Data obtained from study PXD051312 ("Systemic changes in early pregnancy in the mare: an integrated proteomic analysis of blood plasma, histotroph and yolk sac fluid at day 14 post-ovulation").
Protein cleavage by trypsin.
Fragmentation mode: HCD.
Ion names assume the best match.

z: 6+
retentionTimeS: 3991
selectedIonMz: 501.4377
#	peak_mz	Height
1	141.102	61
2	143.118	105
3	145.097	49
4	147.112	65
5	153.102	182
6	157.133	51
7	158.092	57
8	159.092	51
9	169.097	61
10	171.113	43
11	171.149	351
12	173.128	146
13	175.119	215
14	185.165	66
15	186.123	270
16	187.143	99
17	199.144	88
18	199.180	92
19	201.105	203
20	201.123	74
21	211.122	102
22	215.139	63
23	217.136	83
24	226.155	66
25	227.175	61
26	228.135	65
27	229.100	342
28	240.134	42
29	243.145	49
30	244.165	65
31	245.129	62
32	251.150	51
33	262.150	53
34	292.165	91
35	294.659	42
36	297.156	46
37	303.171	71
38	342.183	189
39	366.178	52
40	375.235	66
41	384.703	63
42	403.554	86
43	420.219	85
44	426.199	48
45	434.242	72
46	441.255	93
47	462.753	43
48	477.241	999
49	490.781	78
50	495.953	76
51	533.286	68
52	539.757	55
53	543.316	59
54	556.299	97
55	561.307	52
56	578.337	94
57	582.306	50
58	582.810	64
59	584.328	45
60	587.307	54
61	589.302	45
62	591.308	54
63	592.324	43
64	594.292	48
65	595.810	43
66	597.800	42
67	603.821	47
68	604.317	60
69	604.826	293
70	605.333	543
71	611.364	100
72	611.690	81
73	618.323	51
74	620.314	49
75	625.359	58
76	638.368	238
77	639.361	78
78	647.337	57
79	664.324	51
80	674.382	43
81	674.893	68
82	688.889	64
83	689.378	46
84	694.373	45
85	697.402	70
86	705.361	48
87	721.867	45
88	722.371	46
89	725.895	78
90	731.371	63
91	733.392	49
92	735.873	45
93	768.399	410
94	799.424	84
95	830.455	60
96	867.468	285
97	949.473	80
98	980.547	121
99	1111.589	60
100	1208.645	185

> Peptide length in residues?
28 residues long.

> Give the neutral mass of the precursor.
3002.583 Da, where the mass equals 6 times (m/z − 1.00728).

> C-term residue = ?
Arginine, i.e. R.

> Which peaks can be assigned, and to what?
175.119,y1 +R
262.150,y2 +S
420.219,y4 +GT
477.241,y5 +G
605.333,y6 +K
303.171,y6^2
768.399,y7 +Y
384.703,y7^2
867.468,y8 +V
434.242,y8^2
980.547,y9 +I
490.781,y9^2
1111.589,y10 +M
556.299,y10^2
1208.645,y11 +P
604.826,y11^2
403.554,y11^3
725.895,y14^2 +GGK
799.424,y15^2 +F
533.286,y15^3
199.144,b2 +VV
603.821,b11^2
647.337,b12^2 +S
158.092,y1-NH3
294.659,y6-NH3^2
171.149,a2
141.102,int PA-CO
169.097,int PA
173.128,int SL-CO
186.123,int GK
201.105,int PM-CO
201.123,int SL
226.155,int KP
228.135,int VQ
229.100,int PM
243.145,int GGK
251.150,int HL
292.165,int YK
342.183,int PMI
441.255,int PMIV
604.317,int PMIVY

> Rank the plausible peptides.
VVQGKEPAHLM[Oxidation]SLFGGKPMIVYKGGTSR 98%

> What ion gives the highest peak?
m/z 477.241, ion y5, the last 5 residues (GGTSR), charge 1+.

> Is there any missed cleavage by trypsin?
Missed cleavage count: 2; located after K5 and K23.

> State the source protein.
Gelsolin (GSN, Q28372), residues 475 to 502.